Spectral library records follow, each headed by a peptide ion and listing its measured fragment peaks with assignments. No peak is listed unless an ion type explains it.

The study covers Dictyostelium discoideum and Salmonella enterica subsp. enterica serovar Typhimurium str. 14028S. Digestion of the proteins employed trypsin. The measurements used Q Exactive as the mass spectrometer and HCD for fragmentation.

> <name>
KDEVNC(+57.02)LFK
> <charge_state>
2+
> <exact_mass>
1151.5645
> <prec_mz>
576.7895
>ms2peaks
120.081 ... 41 immonium F
129.102 ... 100 y1-H2O
130.086 ... 19 y1-NH3
147.112 ... 44 y1
227.102 ... 9 b2-NH3
244.129 ... 6 b2
294.180 ... 32 y2
373.658 ... 8 b6++
567.293 ... 6 y4
568.273 ... 26 precursor-NH3++
681.333 ... 9 y5
746.311 ... 7 b6
780.397 ... 15 y6
859.389 ... 6 b7
909.437 ... 19 y7
1006.460 ... 6 b8
1024.469 ... 42 y8
ID confidence: 99%

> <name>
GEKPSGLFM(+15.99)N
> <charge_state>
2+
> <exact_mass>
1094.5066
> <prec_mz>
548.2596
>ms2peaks
120.081 ... 100 immonium F
133.061 ... 93 y1
159.076 ... 14 a2
216.097 ... 30 y2-CH4SO
258.145 ... 11 internal-SGL
280.096 ... 78 y2
355.198 ... 44 internal-EKP
427.162 ... 29 y3
502.264 ... 14 internal-PSGLF
516.258 ... 12 precursor-CH4SO++
651.350 ... 11 b7-H2O
669.355 ... 55 b7
717.350 ... 28 y7-CH4SO
781.354 ... 23 y7
816.426 ... 50 b8
909.442 ... 11 y8
ID confidence: 99%

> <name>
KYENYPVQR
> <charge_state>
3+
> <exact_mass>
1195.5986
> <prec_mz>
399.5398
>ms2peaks
101.071 ... 3 immonium Q
136.075 ... 100 immonium Y
175.119 ... 16 y1
250.152 ... 17 y4++
286.150 ... 8 y2-NH3
292.165 ... 4 b2
293.112 ... 3 internal-YE
303.177 ... 16 y2
402.245 ... 23 y3
407.155 ... 4 internal-YEN
421.208 ... 3 b3
482.273 ... 4 y4-NH3
499.298 ... 60 y4
518.222 ... 22 b4-NH3
535.250 ... 7 b4
681.285 ... 6 b5-NH3
698.315 ... 5 b5
ID confidence: 99%

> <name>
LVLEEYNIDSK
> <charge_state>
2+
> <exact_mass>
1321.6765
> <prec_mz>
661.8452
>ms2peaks
102.055 ... 4 immonium E
129.102 ... 6 y1-H2O
130.086 ... 3 y1-NH3
136.075 ... 9 immonium Y
147.112 ... 5 y1
185.164 ... 100 a2
213.159 ... 62 b2
215.138 ... 17 internal-LE-CO
228.133 ... 4 internal-NI
234.144 ... 16 y2
243.133 ... 19 internal-LE
278.113 ... 4 internal-YN
326.242 ... 5 b3
349.171 ... 17 y3
372.175 ... 8 internal-LEE
462.256 ... 8 y4
576.297 ... 12 y5
653.328 ... 3 precursor-NH3++
739.360 ... 19 y6
850.386 ... 4 y7-H2O
868.400 ... 29 y7
979.430 ... 6 y8-H2O
997.443 ... 29 y8
1110.528 ... 45 y9
ID confidence: 99%